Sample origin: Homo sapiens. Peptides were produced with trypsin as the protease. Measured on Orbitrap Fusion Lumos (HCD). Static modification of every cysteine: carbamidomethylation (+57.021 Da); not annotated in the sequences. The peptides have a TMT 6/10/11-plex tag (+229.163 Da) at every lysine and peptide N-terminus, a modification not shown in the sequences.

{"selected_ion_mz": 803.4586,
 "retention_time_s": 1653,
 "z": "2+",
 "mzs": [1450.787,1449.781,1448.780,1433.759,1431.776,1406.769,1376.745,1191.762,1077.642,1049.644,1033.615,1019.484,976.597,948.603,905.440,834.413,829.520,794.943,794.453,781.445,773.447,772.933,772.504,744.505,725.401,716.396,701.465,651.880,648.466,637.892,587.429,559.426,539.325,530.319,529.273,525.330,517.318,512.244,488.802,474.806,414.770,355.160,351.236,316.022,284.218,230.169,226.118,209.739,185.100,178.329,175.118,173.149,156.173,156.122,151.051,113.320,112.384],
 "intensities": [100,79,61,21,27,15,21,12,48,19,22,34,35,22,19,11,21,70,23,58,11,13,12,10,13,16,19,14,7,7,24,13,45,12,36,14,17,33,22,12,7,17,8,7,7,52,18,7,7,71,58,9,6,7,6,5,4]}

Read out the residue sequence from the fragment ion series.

Precursor m/z = 803.4586, charge = 2+, neutral mass = 1604.903 Da.

y-ion series, C-terminus onward, starting at 19.018 (water plus a proton):
y1 175.118: +156.100 = R
y 529.273: +354.155 = an open gap
y 834.413: +305.140 = an open gap
y 905.440: +71.027 = A
y 1019.484: +114.044 = N
Gap between the last y ion and the whole peptide (MH+): 586.43 = K(+229.16) with the terminal +229.16

b ladder from the N-terminus, baseline proton = 1.007:
b1 587.429: +586.422 = K(+229.16) with the terminal +229.16
b2 701.465: +114.036 = N
b3 772.504: +71.039 = A
b4 829.520: +57.016 = G
b5 976.597: +147.077 = F
b6 1077.642: +101.045 = T

What the steps support is KNAGFT[354.155 Da]R; they leave the rest open.

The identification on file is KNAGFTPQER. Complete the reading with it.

354.155 Da is PQE, whose residues add up to 354.154.
Peptide mass: 1604.904 Da (calculated).

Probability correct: 0.99
Matched peaks: precursor-NH3++ = 794.943 | y1 = 175.118 | tag ion = 230.169 | b6 = 1077.642 | b6++ = 539.325 | y4 = 529.273 | b5 = 976.597 | y9 = 1019.484 | y4-NH3 = 512.244 | b9 = 1431.776 | b1 = 587.429 | precursor-H2O++ = 794.453 | b5++ = 488.802 | a5 = 948.603 | b4 = 829.520 | y8 = 905.440 | a6 = 1049.644 | b2 = 701.465 | int PQ = 226.118 | int PQE = 355.160 | b9++ = 716.396 | b8++ = 651.880 | a1 = 559.426 | b6-H2O++ = 530.319 | b3 = 772.504 | y7 = 834.413 | a3 = 744.505